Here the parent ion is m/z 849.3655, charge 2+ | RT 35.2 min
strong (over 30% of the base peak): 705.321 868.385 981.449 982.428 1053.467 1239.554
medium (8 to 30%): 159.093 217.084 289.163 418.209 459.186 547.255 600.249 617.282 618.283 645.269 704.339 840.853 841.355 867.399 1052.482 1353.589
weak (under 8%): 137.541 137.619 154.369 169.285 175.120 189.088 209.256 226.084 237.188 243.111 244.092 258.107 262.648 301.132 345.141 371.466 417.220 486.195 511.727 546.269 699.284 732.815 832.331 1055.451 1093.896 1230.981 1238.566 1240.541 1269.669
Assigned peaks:
175.120  y1 +R
289.163  y2 +N
418.209  y3 +Q(+0.98)
547.255  y4 +E
618.283  y5 +A
705.321  y6 +S
868.385  y7 +Y
982.428  y8 +N
1053.467  y9 +A
1239.554  y10 +W
1353.589  y11 +N
217.084  b2 +SE
345.141  b3 +Q
459.186  b4 +N
645.269  b5 +W
732.815  y12-NH3^2
699.284  b6-NH3
189.088  a2
840.853  precursor-NH3^2
243.111  int. QN
301.132  int. NW
159.093  imm. W
Best hit: SEQNWANYSAEQ(+0.98)NR
Est. probability: 90%
Mass error: +5.1 ppm
Explained intensity: 67%
Bonds covered: 12 of 13
Observed mass: 1696.716 Da
Order taken from the database: S1-E2

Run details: The sample was prepared from Homo sapiens. Fragmented by HCD.